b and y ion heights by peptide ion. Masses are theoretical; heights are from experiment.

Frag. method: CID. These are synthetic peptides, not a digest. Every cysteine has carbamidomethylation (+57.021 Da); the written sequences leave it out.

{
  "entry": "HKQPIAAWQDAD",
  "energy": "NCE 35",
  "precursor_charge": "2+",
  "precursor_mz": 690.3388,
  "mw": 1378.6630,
  "mz": [266.161, 320.109, 394.220, 448.167, 466.759, 491.272, 530.788, 588.301, 604.357, 621.809, 623.820, 634.247, 675.394, 705.284, 746.431, 776.321, 889.405, 932.510, 986.458, 1060.569, 1114.516, 1175.596, 1242.611],
  "intensity": [5, 1, 11, 14, 5, 4, 19, 100, 22, 23, 57, 27, 20, 5, 25, 13, 1, 32, 23, 11, 10, 1, 5],
  "ann": ["b2", "y3", "b3", "y4", "b8++", "b4", "b9++", "b10++", "b5", "y11++", "b11++", "y5", "b6", "y6", "b7", "y7", "y8", "b8", "y9", "b9", "y10", "b10", "y11"]
}

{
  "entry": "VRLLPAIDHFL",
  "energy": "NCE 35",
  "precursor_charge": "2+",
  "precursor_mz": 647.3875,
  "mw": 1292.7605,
  "mz": [256.177, 279.170, 369.261, 416.229, 439.777, 482.345, 508.306, 531.256, 579.398, 581.840, 650.435, 763.519, 812.430, 878.546, 925.514, 1015.605, 1038.598],
  "intensity": [2, 4, 1, 7, 1, 15, 100, 7, 1, 80, 2, 21, 14, 58, 1, 15, 2],
  "ann": ["b2", "y2", "b3", "y3", "b8++", "b4", "b9++", "y4", "b5", "b10++", "b6", "b7", "y7", "b8", "y8", "b9", "y9"]
}

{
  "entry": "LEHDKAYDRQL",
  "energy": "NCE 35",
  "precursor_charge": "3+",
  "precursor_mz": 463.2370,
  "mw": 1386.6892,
  "mz": [243.134, 312.161, 347.680, 380.193, 383.198, 416.262, 429.211, 447.246, 486.725, 495.220, 504.759, 531.289, 564.775, 573.289, 623.315, 628.805, 637.810, 694.352, 765.389, 893.484],
  "intensity": [14, 2, 9, 3, 79, 8, 6, 7, 2, 3, 10, 14, 8, 100, 4, 17, 16, 12, 4, 3],
  "ann": ["b2", "b5++", "y5++", "b3", "y6++", "y3", "b7++", "y7++", "b8++", "b4", "y8++", "y4", "b9++", "y9++", "b5", "b10++", "y10++", "y5", "y6", "y7"]
}